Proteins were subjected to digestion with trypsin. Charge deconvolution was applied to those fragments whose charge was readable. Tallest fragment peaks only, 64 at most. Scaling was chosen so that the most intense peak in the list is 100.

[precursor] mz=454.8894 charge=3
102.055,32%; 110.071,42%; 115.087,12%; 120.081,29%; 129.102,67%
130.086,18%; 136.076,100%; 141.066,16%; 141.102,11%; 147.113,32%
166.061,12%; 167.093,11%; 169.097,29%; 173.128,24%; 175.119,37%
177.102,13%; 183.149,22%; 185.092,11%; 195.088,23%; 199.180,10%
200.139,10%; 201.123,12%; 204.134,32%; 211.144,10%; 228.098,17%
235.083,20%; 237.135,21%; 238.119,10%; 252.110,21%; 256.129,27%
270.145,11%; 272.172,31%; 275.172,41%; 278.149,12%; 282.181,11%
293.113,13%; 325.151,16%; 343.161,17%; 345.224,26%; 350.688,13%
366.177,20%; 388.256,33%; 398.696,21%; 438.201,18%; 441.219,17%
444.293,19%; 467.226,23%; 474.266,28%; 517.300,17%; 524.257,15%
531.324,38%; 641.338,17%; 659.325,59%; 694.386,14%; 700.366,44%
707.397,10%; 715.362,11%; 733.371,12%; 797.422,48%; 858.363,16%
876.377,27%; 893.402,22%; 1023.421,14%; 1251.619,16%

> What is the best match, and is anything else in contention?
VHETYDTELAGK, probability 99%

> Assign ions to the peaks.
102.055 -> imm(E); 110.071 -> imm(H); 129.102 -> y1-H2O; 130.086 -> y1-NH3; 136.076 -> imm(Y); 147.113 -> y1; 204.134 -> y2; 237.135 -> b2; 275.172 -> y3; 366.177 -> b3; 388.256 -> y4; 467.226 -> b4; 517.300 -> y5; 715.362 -> y7-H2O; 733.371 -> y7

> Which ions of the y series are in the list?
y1, y2, y3, y4, y5 and y7.

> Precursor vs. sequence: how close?
The calculated m/z equals 454.8894; accordingly, the error equals 0.0 ppm.

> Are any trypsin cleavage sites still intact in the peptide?
Zero missed sites.

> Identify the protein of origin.
Protein argonaute 4 (LOC104224021, A0A1U7W9I6, Nicotiana sylvestris), residues 100 to 111 (other genes whose proteins hold it: 8).